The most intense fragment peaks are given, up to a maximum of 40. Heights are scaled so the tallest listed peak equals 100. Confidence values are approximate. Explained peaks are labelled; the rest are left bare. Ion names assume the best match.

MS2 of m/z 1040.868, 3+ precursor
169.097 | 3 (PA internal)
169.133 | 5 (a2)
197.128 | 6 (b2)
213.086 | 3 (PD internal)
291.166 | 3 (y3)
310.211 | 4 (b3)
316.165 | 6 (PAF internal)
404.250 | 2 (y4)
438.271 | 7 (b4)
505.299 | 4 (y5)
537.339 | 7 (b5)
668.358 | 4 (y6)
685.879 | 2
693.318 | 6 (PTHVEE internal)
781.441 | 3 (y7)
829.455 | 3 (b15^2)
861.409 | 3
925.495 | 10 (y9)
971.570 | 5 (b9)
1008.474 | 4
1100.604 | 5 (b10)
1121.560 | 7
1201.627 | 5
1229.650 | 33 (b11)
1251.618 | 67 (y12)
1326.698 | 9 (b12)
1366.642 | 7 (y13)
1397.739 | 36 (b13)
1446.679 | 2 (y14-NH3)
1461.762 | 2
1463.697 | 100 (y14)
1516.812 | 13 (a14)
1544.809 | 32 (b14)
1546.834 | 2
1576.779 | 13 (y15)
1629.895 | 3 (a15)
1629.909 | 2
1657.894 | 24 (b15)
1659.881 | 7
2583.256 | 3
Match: PVLQVPTHVEEPAFLPDPNDGSLYTLGSK (high)
Calculated mass: 3119.5815 Da
Cleavages seen: 19 of 28
Taxon: Homo sapiens

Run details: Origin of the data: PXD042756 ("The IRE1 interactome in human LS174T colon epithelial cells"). The biological material was derived from Homo sapiens. Sample conditions: strain: LS174T; material: colon epithelial cell line. The proteins had been digested by trypsin. The instrument used was Q Exactive. The peak lists were processed by MaxQuant, which moves fragments of known charge to their 1+ m/z.